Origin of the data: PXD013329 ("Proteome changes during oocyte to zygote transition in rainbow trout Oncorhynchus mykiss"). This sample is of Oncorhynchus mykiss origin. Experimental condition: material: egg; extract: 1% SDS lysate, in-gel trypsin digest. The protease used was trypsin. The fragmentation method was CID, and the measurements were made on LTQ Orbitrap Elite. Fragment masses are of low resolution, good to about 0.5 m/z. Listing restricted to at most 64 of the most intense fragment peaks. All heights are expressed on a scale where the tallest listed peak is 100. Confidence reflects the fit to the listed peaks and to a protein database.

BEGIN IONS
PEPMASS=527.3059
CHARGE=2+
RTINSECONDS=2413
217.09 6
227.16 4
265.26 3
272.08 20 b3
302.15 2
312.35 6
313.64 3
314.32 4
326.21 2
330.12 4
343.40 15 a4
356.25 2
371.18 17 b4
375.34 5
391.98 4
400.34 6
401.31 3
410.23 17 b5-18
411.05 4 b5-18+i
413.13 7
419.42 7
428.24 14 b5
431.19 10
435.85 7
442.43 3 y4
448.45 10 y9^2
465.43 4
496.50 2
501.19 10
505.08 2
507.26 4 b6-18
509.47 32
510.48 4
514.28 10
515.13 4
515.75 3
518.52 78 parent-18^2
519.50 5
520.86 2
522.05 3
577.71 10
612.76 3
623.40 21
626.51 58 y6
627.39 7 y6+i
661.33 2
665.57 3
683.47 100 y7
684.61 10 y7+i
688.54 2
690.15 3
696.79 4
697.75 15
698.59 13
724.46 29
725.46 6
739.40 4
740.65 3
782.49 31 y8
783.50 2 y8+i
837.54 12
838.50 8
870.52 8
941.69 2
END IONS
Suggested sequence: TGLVGPSPAVR
Reliability: near certain, 99%
PTMs: none | Monoisotopic mass: 1052.5978 Da | Mass error: -0.6 ppm | Matched intensity: 55% | Bond coverage: 5 of 10 | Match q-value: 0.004 | Observed mass: 1052.597 Da | Specificity: one end was not made by the enzyme